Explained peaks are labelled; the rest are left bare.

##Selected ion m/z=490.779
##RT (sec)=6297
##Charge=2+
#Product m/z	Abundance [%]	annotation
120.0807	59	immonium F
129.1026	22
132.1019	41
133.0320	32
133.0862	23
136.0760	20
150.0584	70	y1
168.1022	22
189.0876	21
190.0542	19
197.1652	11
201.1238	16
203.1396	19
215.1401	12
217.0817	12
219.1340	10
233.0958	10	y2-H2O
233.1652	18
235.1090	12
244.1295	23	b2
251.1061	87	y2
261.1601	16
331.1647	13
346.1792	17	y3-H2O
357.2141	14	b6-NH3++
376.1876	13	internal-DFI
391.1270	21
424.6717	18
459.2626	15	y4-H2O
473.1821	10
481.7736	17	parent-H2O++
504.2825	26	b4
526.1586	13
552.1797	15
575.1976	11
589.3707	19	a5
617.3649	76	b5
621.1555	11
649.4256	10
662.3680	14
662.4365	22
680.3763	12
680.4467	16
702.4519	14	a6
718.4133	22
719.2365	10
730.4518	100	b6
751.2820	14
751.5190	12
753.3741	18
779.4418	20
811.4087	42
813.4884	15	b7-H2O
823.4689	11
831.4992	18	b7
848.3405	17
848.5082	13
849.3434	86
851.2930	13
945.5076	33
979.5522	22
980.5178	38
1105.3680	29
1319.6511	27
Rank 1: KDFILLTM [0.98]
Modifications: none; Elemental formula: C46H77N9O12S; Share of listed intensity explained: 39%; Bonds covered: 5 of 7; Organism: Homo sapiens

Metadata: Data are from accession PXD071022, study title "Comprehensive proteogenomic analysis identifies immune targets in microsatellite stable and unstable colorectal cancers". Organism: Homo sapiens. Protease: none. Spectrometer: Orbitrap Ascend.